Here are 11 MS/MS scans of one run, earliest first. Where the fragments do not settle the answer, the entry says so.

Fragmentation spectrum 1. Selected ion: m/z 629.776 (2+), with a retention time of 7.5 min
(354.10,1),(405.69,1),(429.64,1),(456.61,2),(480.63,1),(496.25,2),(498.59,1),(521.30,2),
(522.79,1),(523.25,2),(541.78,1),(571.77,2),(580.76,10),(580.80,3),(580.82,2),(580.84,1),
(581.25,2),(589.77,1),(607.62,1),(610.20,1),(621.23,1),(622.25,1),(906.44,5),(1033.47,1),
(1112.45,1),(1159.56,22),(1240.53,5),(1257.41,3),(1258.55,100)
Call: KGS[Phospho]PC[Carbamidomethyl]QSSTVK (confidence 90%)
Measured neutral mass: 1257.537 Da
Fragment annotation: y5 521.30 | prec-H3PO4²⁺ 580.80 | b5 610.20 | y8 906.44 | b10 1112.45 | prec 1258.55

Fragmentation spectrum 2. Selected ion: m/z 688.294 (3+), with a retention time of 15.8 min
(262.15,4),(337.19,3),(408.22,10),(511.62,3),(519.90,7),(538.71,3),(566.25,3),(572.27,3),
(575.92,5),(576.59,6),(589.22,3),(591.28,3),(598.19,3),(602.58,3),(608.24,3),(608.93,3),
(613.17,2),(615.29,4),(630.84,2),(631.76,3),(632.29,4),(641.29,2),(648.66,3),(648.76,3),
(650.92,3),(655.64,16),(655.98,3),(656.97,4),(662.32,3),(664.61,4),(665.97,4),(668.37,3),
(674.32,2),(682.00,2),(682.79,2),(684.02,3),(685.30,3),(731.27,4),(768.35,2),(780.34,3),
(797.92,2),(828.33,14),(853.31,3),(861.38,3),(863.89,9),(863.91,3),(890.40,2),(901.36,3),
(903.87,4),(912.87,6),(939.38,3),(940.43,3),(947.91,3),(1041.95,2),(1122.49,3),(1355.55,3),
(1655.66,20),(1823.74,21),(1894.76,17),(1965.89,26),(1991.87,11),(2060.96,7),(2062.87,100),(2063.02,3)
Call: APAPAPPPSGSTS[Phospho]C[Carbamidomethyl]GDRDSR (confidence 30%) / APAPAPPPS[Phospho]GSTSC[Carbamidomethyl]GDRDSR (confidence 25%) / APAPAPPPSGS[Phospho]TSC[Carbamidomethyl]GDRDSR (confidence 20%) / APAPAPPPSGST[Phospho]SC[Carbamidomethyl]GDRDSR (confidence 10%)
Localization is not certain.
Measured neutral mass: 2061.860 Da
Fragment annotation (best match): y2 262.15 | b4 337.19 | b5 408.22 | prec-H3PO4³⁺ 655.64 | y19³⁺ 664.61 | y13²⁺ 731.27 | y15²⁺ 828.33 | b18²⁺ 901.36 | y18-NH3²⁺ 939.38 | y15 1655.66 | y17 1823.74 | y18 1894.76 | prec 2062.87

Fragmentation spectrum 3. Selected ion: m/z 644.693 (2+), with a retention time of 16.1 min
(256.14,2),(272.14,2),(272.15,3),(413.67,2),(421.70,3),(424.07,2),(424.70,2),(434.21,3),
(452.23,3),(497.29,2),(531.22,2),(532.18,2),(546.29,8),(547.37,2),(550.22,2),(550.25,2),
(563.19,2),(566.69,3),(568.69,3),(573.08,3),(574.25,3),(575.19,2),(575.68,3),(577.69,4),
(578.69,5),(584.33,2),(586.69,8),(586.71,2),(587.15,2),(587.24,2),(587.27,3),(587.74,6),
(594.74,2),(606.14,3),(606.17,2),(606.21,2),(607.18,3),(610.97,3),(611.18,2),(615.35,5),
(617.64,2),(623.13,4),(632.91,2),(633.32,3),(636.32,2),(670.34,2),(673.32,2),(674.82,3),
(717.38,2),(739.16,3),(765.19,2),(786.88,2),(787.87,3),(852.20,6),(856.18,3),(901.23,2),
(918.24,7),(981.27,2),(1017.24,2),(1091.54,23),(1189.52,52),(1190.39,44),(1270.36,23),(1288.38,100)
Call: YS[Phospho]GES[Phospho]PMDDK (confidence 55%)
Measured neutral mass: 1287.371 Da
Fragment annotation: y5-H2O 587.24 | prec 1288.38

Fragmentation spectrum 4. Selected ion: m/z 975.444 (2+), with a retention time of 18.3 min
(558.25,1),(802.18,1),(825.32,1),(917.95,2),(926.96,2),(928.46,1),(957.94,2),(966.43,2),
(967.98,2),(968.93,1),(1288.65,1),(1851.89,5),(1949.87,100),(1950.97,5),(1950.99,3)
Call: KDASSS[Phospho]PASTASSASSTSLK (confidence 15%) / KDASSSPASTAS[Phospho]SASSTSLK (confidence 5%) / KDASSSPASTASSAS[Phospho]STSLK (confidence 5%)
Localization is not certain.
Measured neutral mass: 1948.873 Da
Fragment annotation (best match): b6-H3PO4 558.25 | prec-H2O²⁺ 966.43 | prec 1949.87

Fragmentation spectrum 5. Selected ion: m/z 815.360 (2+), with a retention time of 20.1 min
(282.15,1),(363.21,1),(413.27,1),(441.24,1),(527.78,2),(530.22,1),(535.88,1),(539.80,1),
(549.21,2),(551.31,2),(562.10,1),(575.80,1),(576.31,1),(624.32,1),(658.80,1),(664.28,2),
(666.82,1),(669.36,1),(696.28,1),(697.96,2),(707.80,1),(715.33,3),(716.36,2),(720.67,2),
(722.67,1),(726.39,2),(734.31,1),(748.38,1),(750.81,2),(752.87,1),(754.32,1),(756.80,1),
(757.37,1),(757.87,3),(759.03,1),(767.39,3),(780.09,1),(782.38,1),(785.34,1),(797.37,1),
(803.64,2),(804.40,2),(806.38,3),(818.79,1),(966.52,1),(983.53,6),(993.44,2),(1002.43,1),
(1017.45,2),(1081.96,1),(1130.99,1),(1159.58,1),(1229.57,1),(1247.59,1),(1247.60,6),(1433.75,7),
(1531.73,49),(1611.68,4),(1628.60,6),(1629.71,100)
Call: SKS[Phospho]PS[Phospho]PPRLTEDR (confidence 85%) / S[Phospho]KSPS[Phospho]PPRLTEDR (confidence 5%)
Localization is not certain.
Measured neutral mass: 1628.705 Da
Fragment annotation (best match): b5-H3PO4 549.21 | y11-H3PO4²⁺ 658.80 | y11²⁺ 707.80 | y8 983.53 | y10-H2O 1229.57 | y10 1247.59 | prec 1629.71

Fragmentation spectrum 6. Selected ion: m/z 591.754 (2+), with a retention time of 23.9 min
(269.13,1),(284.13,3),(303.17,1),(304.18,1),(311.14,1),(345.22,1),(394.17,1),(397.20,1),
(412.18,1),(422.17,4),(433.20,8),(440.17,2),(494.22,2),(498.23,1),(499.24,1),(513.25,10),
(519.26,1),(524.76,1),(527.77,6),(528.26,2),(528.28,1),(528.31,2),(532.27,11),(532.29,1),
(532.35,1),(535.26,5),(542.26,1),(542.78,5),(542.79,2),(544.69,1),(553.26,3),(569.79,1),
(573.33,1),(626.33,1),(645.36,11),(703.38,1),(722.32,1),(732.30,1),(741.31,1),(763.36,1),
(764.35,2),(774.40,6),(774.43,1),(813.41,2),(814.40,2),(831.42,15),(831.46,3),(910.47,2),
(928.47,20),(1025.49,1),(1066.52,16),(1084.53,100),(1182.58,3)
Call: SS[Phospho]PGEIVEER (confidence 85%) / S[Phospho]SPGEIVEER (confidence 10%)
Localization is not certain.
Measured neutral mass: 1181.493 Da
Fragment annotation (best match): b4-H3PO4 311.14 | y3 433.20 | b5-H3PO4 440.17 | y9-H3PO4²⁺ 499.24 | y4 532.27 | b6-H3PO4 553.26 | y5 645.36 | b7-H2O 732.30 | y6 774.40 | y7-H2O 813.41 | y7-NH3 814.40 | y7 831.42 | y8-H2O 910.47 | y8 928.47

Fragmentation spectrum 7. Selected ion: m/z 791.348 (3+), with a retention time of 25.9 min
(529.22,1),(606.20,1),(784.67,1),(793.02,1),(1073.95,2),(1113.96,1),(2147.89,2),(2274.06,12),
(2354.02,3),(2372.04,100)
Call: KPSTSS[Phospho]VTSDEKVDY[Phospho]VQVDK (confidence 5%) / KPSTSSVTS[Phospho]DEKVDY[Phospho]VQVDK (confidence 5%) / KPSTS[Phospho]SVTSDEKVDY[Phospho]VQVDK (confidence 5%) / KPS[Phospho]TSSVTSDEKVDY[Phospho]VQVDK (confidence 5%)
Localization is not certain.
Measured neutral mass: 2371.022 Da
Fragment annotation (best match): y18²⁺ 1073.95 | y19-NH3²⁺ 1113.96 | prec 2372.04

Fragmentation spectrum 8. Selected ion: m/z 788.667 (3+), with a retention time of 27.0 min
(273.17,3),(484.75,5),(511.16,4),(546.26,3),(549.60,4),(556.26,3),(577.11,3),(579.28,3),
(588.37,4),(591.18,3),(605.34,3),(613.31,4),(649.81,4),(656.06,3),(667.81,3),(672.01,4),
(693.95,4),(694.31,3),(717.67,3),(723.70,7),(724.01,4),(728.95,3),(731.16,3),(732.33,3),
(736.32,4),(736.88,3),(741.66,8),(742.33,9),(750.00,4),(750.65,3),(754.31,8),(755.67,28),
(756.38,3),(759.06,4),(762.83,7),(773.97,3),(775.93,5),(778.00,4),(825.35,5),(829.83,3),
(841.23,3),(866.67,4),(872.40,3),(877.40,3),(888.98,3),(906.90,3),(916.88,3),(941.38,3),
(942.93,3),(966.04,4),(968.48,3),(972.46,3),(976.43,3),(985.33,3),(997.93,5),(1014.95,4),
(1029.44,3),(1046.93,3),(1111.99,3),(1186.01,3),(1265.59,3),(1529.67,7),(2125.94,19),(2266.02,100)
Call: AS[Phospho]PSGQNISYIHSSSESVT[Phospho]PR (confidence 35%) / AS[Phospho]PSGQNISYIHSSSES[Phospho]VTPR (confidence 20%) / AS[Phospho]PSGQNISYIHSSS[Phospho]ESVTPR (confidence 10%) / AS[Phospho]PSGQNISYIHSS[Phospho]SESVTPR (confidence 5%)
Localization is not certain.
Measured neutral mass: 2362.979 Da
Fragment annotation (best match): b6-NH3 591.18 | y16²⁺ 942.93 | b19-H3PO4²⁺ 997.93 | y18²⁺ 1014.95 | y9 1029.44 | b19²⁺ 1046.93 | y13 1529.67 | y19 2125.94

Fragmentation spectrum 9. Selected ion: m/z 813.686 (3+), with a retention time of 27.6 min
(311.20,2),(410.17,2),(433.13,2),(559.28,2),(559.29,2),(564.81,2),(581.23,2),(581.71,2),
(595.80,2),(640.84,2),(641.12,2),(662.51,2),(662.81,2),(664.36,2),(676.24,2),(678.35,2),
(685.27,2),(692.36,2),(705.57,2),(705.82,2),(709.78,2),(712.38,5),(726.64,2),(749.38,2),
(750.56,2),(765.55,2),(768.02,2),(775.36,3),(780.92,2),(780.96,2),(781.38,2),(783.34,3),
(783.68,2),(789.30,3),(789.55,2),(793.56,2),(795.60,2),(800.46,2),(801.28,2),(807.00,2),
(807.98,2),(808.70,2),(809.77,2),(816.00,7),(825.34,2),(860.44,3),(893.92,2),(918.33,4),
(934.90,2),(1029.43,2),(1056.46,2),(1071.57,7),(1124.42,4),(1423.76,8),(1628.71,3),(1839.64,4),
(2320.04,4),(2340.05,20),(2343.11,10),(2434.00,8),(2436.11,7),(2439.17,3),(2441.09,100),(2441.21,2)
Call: TPES[Phospho]QPDT[Phospho]PPGTPLVSQDEKR (confidence 35%) / T[Phospho]PESQPDT[Phospho]PPGTPLVSQDEKR (confidence 15%) / T[Phospho]PES[Phospho]QPDTPPGTPLVSQDEKR (confidence 5%)
Localization is not certain.
Measured neutral mass: 2438.036 Da
Fragment annotation (best match): y13²⁺ 712.38 | b8-H3PO4 918.33 | y18²⁺ 1056.46 | y9 1071.57 | y13 1423.76

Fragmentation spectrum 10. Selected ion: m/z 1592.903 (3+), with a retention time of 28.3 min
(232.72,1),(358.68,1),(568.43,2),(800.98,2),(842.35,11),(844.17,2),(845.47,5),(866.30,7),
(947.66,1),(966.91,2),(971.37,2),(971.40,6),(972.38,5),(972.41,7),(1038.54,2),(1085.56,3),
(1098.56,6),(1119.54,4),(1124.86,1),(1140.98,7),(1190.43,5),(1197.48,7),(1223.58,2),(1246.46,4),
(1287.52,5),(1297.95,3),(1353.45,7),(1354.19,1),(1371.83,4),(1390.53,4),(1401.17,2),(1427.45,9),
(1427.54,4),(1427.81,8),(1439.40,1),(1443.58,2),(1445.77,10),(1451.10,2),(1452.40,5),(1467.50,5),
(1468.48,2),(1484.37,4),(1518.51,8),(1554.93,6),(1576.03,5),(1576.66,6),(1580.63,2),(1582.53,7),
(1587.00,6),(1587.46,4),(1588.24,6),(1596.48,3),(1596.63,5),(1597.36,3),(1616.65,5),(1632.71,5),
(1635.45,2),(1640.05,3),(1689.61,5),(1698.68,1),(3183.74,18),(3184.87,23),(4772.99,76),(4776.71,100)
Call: VEEEPEEEPEETAEDTTEDT[Phospho]EQDEDEEMDVGTDEEEET[Phospho]AK (confidence 20%) / VEEEPEEEPEETAEDTT[Phospho]EDTEQDEDEEMDVGTDEEEET[Phospho]AK (confidence 15%) / VEEEPEEEPEET[Phospho]AEDTTEDTEQDEDEEMDVGTDEEEET[Phospho]AK (confidence 5%) / VEEEPEEEPEETAEDT[Phospho]TEDTEQDEDEEMDVGTDEEEET[Phospho]AK (confidence 5%)
Localization is not certain.
Measured neutral mass: 4775.687 Da
Fragment annotation (best match): b7 842.35 | b8 971.40 | b10 1197.48 | y11 1287.52 | y24²⁺ 1467.50 | y27²⁺ 1640.05 | prec 4776.71

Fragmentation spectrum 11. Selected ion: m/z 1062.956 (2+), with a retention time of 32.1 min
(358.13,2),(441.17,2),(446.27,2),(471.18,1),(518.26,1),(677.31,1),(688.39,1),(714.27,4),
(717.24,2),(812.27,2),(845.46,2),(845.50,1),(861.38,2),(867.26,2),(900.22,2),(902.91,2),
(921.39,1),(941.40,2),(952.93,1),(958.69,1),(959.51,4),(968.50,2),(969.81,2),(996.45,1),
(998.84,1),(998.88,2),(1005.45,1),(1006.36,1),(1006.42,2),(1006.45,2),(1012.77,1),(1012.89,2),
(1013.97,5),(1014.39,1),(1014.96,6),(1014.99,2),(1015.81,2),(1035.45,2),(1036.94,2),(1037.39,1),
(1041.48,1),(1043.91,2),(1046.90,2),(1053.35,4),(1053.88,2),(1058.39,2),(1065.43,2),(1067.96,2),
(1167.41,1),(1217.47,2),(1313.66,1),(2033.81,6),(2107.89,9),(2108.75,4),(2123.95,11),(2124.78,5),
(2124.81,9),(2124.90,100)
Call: NENTEGS[Phospho]PQEDGVELEGLK (confidence 80%) / NENT[Phospho]EGSPQEDGVELEGLK (confidence 10%)
Localization is not certain.
Measured neutral mass: 2123.897 Da
Fragment annotation (best match): b3 358.13 | b4-H2O 441.17 | y6 688.39 | b7-H3PO4 714.27 | y17²⁺ 941.40 | y9 959.51 | prec-H3PO4²⁺ 1013.97 | y12 1313.66 | prec 2124.90

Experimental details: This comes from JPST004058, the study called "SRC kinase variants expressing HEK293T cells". Material from Homo sapiens was analysed. Conditions of this sample: strain: HEK293T; material: cell lysate; extract: TiO2 phosphopeptide enrichment; genotype: GFP only (control). Digest: trypsin.